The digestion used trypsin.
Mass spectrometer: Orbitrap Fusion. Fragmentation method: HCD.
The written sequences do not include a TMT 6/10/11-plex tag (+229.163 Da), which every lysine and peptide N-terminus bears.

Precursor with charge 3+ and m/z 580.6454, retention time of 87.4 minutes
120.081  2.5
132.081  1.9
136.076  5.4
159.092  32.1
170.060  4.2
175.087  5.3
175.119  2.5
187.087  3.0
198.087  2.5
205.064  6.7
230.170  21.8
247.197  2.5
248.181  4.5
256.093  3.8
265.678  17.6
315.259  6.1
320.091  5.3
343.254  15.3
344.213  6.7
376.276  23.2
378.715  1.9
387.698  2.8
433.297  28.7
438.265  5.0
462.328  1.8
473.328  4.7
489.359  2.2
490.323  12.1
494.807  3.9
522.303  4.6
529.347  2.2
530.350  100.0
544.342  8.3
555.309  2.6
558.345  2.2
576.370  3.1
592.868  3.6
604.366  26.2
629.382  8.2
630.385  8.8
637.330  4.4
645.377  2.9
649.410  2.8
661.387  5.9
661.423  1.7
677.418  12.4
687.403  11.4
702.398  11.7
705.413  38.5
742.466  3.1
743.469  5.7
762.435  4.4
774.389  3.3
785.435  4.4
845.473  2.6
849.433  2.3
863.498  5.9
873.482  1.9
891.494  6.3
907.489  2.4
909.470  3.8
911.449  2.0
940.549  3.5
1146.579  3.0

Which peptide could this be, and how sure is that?
IFNTWM(ox)GDPGK [0.99]

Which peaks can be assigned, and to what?
y1 = 376.276; y2 = 433.297; y3 = 530.350; y3++ = 265.678; y4 = 645.377; y5 = 702.398; y6 = 849.433; b1 = 343.254; b2 = 490.323; b3 = 604.366; b4 = 705.413; b5 = 891.494; y6-CH4SO = 785.435; b4-H2O = 687.403; b5-H2O = 873.482; b8-CH4SO = 1146.579; a1 = 315.259; a2 = 462.328; a3 = 576.370; a4 = 677.418; a5 = 863.498; int. M(ox)G = 205.064; int. M(ox)GD = 320.091; imm(F) = 120.081; imm(W) = 159.092; tag ion = 230.170

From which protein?
(S)-3-amino-2-methylpropionate transaminase (Gabat, Q8MYV0), residues 365 to 375 (not unique: other genes encoding it, 1).

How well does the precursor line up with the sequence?
Using the theoretical m/z of 580.6446, one obtains an error of +1.5 ppm.

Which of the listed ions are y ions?
y1, y2, y3, y4, y5 and y6.

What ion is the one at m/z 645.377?
The ion y4 gives the peak at m/z 645.377; it corresponds to the last 4 residues (DPGK), charge 1+.